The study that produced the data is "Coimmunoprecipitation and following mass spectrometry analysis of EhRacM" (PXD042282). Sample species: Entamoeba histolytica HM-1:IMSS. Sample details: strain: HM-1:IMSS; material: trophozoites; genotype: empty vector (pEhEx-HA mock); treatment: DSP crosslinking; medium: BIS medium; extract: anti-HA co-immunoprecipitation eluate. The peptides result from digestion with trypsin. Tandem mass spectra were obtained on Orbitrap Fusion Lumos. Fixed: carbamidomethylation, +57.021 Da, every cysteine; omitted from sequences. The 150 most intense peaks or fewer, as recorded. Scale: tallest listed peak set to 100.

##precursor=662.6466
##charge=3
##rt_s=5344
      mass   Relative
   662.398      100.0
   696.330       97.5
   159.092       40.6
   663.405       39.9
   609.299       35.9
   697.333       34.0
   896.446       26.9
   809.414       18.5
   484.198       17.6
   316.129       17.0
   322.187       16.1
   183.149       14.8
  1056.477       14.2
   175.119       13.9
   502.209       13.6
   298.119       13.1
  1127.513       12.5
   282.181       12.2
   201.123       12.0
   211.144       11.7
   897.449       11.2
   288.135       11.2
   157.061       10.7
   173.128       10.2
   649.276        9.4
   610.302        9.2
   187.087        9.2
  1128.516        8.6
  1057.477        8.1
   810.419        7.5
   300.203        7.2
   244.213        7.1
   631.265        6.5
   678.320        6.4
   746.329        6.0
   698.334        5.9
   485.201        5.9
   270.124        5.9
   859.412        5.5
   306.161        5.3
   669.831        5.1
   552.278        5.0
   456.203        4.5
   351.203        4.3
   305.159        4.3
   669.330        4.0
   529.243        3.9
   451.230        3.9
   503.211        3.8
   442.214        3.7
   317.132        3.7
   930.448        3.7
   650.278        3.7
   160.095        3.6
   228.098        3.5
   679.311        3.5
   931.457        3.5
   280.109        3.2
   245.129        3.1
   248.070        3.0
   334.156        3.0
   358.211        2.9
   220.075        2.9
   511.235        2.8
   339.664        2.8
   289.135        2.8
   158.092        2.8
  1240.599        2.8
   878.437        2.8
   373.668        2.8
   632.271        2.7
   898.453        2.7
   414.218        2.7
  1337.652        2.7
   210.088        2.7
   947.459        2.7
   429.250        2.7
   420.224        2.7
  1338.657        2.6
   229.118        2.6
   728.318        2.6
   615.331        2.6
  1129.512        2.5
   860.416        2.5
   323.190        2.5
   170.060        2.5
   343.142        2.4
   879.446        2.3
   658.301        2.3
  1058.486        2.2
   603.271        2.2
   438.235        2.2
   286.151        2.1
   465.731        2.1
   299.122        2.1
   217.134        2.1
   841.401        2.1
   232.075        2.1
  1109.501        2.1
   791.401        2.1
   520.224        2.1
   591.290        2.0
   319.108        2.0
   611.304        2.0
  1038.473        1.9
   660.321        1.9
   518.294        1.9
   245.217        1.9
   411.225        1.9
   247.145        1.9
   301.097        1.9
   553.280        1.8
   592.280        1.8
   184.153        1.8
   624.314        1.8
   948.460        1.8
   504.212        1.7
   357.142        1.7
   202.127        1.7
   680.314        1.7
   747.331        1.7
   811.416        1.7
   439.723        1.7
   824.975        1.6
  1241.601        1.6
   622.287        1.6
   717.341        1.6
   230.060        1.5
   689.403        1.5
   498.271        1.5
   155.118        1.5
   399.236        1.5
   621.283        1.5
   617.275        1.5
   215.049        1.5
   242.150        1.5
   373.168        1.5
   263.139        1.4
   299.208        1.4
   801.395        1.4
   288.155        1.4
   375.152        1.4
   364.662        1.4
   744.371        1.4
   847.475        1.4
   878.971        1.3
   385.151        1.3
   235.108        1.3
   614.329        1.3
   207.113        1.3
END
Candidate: EWWFPLACSISGTEFR (0.99)
Formula: C93H128N22O25S
Monoisotopic mass: 1984.9142 Da
Bonds covered: 14 of 15
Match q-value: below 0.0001
Order not fixed by the main ion series: E1-W2
Assignments:
175.119: y1
322.187: y2
451.230: y3
552.278: y4
609.299: y5
696.330: y6
809.414: y7
896.446: y8
1056.477: y9
1127.513: y10
1240.599: y11
1337.652: y12
669.330: y12^2
316.129: b2
502.209: b3
649.276: b4
746.329: b5
859.412: b6
930.448: b7
158.092: y1-NH3
305.159: y2-NH3
591.290: y5-H2O
678.320: y6-H2O
679.311: y6-NH3
339.664: y6-H2O^2
791.401: y7-H2O
878.437: y8-H2O
439.723: y8-H2O^2
1038.473: y9-H2O
520.224: y9-NH3^2
1109.501: y10-H2O
660.321: y12-H2O^2
298.119: b2-H2O
484.198: b3-H2O
631.265: b4-H2O
728.318: b5-H2O
841.401: b6-H2O
288.135: a2
621.283: a4
173.128: int. SI-CO
183.149: int. PL-CO
201.123: int. SI
211.144: int. PL
217.134: int. FP-CO
220.075: int. CS-CO
230.060: int. CS-H2O
232.075: int. AC
245.129: int. FP
248.070: int. CS
282.181: int. PLA
288.155: int. SIS
301.097: int. ACS-H2O
306.161: int. WF-CO
319.108: int. ACS
334.156: int. WF
358.211: int. FPL
373.168: int. WW
375.152: int. SGTE
429.250: int. FPLA
442.214: int. PLAC
529.243: int. PLACS
159.092: imm(W)
160.095: imm(W) iso1
184.153: int. PL-CO iso1
202.127: int. SI iso1
289.135: a2 iso1
299.122: b2-H2O iso1
317.132: b2 iso1
323.190: y2 iso1
485.201: b3-H2O iso1
503.211: b3 iso1
504.212: b3 iso2
553.280: y4 iso1
610.302: y5 iso1
611.304: y5 iso2
632.271: b4-H2O iso1
650.278: b4 iso1
669.831: y12^2 iso1
680.314: y6-NH3 iso1
697.333: y6 iso1
698.334: y6 iso2
747.331: b5 iso1
810.419: y7 iso1
811.416: y7 iso2
860.416: b6 iso1
879.446: y8-H2O iso1
897.449: y8 iso1
898.453: y8 iso2
931.457: b7 iso1
1057.477: y9 iso1
1058.486: y9 iso2
1128.516: y10 iso1
1129.512: y10 iso2
1241.601: y11 iso1
1338.657: y12 iso1